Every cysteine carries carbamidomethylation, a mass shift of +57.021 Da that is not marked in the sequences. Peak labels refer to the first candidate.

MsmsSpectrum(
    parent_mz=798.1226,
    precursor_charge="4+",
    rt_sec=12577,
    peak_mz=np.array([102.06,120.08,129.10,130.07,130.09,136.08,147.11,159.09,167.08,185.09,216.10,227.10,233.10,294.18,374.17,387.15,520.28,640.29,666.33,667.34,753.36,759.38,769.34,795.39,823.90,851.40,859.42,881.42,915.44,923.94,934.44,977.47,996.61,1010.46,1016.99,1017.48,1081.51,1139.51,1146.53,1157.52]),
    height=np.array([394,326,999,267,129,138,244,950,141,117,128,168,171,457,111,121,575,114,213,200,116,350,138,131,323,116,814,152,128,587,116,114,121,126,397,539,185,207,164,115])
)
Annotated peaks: 102.06 (a1) | 120.08 (imm F) | 129.10 (y1-18) | 130.09 (y1-17) | 136.08 (imm Y) | 147.11 (y1) | 159.09 (imm W) | 216.10 (int SQ) | 227.10 (int PE) | 233.10 (a2) | 294.18 (y2) | 374.17 (int FPE) | 387.15 (int QEE) | 520.28 (y4) | 666.33 (b6-18) | 667.34 (y5) | 753.36 (b7-18) | 759.38 (y11(2+)) | 823.90 (y12(2+)) | 859.42 (y13(2+)) | 881.42 (b8-18) | 923.94 (y14(2+)) | 934.44 (y22(3+)) | 1010.46 (b9-18) | 1016.99 (y15(2+)) | 1017.48 (y15(2+) isotope) | 1081.51 (y16(2+)) | 1139.51 (b10-18) | 1157.52 (b10)
Hits:
#1 EMKPPTSQEEWEAEFQRYQQFPEFK: 99%
Formula: C145H205N35O45S
Monoisotopic mass: 3188.4550 Da
Error: +2.0 ppm
Matched intensity: 86%
Cleavages seen: 11 of 24
From protein: Heme A synthase COX15 (COX15, Q7KZN9)
Location: 107-131
Organism: Homo sapiens
Stretches of unproven order: E1-K3, P4-E9, F15-Q20, P22-E23

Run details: The sample was prepared from Homo sapiens. Recorded for this sample: material: colorectal tissue, microdissected cells (FFPE); clinical group: adenoma. Enzyme used for proteolysis: trypsin. Peptides were fragmented with HCD.